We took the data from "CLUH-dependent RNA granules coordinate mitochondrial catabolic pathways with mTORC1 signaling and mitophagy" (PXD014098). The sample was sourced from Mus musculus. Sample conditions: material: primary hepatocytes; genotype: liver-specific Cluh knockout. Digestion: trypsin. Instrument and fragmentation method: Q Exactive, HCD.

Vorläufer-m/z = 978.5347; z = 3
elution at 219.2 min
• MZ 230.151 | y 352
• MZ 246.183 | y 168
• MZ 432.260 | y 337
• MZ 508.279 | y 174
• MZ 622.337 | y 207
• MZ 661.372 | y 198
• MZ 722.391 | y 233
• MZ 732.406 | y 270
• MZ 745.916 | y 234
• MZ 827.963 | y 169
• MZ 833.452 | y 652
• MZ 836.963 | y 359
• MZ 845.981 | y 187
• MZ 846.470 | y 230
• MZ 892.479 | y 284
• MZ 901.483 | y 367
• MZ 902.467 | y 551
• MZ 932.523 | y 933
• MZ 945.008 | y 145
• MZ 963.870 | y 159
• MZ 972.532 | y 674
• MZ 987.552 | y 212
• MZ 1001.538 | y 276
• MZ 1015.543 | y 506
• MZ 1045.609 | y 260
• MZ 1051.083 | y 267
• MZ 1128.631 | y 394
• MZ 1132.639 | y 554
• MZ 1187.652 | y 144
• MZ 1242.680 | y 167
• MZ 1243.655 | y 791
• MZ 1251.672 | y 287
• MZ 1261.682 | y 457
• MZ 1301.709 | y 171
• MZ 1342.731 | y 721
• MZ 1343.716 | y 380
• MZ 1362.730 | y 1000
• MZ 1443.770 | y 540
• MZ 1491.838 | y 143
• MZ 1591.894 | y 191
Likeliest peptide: TSDRLETVILDVTKTESIVTATQWVK
How sure: 99%
Modified residues: none
Chemical formula: C129H217N33O44
Error: +2.2 ppm
Explained intensity: 92%
Cleavages seen: 17 of 25
Measured neutral mass: 2932.582 Da
Labelled peaks:
mz,ion
246.183,y2
432.260,y3
661.372,y5
732.406,y6
833.452,y7
932.523,y8
1045.609,y9
1132.639,y10
1261.682,y11
1362.730,y12
745.916,y13++
1591.894,y14
845.981,y15++
902.467,b8
1015.543,b9
508.279,b9++
1128.631,b10
1243.655,b11
622.337,b11++
1342.731,b12
1443.770,b13
722.391,b13++
836.963,b15++
901.483,b16++
945.008,b17++
1001.538,b18++
1051.083,b19++
1187.652,b22++
1251.672,b23++
827.963,b15-H2O++
892.479,b16-H2O++
1242.680,b23-H2O++
987.552,a9
972.532,prec-H2O+++
230.151,TK internal